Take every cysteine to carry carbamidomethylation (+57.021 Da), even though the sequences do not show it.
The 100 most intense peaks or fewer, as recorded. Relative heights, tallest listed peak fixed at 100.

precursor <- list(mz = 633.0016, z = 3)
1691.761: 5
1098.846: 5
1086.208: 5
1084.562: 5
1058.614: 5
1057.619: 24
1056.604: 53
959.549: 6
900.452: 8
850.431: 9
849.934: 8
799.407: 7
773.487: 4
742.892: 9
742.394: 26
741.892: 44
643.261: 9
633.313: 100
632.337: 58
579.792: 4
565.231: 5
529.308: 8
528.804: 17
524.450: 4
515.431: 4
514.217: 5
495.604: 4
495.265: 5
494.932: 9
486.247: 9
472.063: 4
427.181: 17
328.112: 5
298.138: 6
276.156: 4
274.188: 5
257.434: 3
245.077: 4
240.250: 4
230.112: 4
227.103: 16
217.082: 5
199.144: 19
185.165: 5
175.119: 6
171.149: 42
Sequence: VVTDPEAEPGEGQVKLTK
Estimated probability: 0.90
Next best: n/a
Modified residues: none; Elemental formula: C82H137N21O30; Explained intensity: 48%; Cleavages seen: 6 of 17; Observed mass: 1895.983 Da; Order not shown by the fragments: P5-E8, G10-E11, G12-K18
Fragment annotation: 171.149 [a2] | 199.144 [b2] | 217.082 [int. TD] | 227.103 [int. PE] | 298.138 [int. PEA] | 427.181 [int. PEAE] | 528.804 [y10^2+] | 529.308 [y10^2+ isotope] | 741.892 [y14^2+] | 742.394 [y14^2+ isotope] | 742.892 [y14^2+ 2nd isotope] | 773.487 [y7] | 799.407 [y15^2+] | 849.934 [y16^2+] | 850.431 [y16^2+ isotope] | 959.549 [y9] | 1056.604 [y10]

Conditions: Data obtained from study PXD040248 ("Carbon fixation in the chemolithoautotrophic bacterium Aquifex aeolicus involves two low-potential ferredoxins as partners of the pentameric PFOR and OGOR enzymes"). This sample is of Aquifex aeolicus origin. Sample conditions: strain: VF5; material: cells; medium: SME mineral medium with H2/CO2 and thiosulfate; time: late exponential phase; extract: soluble fraction. Proteolysis: trypsin. The instrument in this experiment was Q Exactive; ions were fragmented by HCD.